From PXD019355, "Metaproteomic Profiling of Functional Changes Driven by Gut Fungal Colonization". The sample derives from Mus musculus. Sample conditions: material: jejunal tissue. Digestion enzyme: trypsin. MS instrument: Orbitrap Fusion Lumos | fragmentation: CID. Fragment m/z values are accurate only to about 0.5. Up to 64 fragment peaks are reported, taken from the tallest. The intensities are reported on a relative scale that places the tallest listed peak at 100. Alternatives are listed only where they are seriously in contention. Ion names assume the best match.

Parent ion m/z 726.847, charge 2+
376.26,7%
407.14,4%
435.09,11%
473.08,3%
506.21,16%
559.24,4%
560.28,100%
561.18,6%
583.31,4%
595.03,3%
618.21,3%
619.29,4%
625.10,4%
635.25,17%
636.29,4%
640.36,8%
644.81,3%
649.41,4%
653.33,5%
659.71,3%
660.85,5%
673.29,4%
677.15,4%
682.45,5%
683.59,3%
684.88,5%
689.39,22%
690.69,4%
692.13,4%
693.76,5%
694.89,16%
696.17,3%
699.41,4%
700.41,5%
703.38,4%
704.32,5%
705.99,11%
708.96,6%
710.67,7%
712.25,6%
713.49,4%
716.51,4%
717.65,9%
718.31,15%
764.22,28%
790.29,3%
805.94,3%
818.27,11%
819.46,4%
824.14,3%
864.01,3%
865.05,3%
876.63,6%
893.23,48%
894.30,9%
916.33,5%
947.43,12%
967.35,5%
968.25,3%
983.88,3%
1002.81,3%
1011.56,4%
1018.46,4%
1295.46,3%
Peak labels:
376.26 → y1
407.14 → a3
435.09 → b3
506.21 → b4
560.28 → y3
561.18 → y3 iso1
583.31 → y8 2+
618.21 → b5-NH3
635.25 → b5
636.29 → b5 iso1
640.36 → y9 2+
689.39 → y4
717.65 → precursor-H2O 2+
764.22 → b6
818.27 → y5
819.46 → y5 iso1
893.23 → b7
894.30 → b7 iso1
947.43 → y6
1018.46 → y7
Proposed sequence: [Acetyl]-MNFAEEEPSK[TMT6plex] [high]
Matched intensity: 61%; Bonds covered: 8 of 9; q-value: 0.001; Protein: Glutamyl aminopeptidase (Enpep, P16406); Residues: 1-10; Taxon: Mus musculus; Neutral mass: 1451.679 Da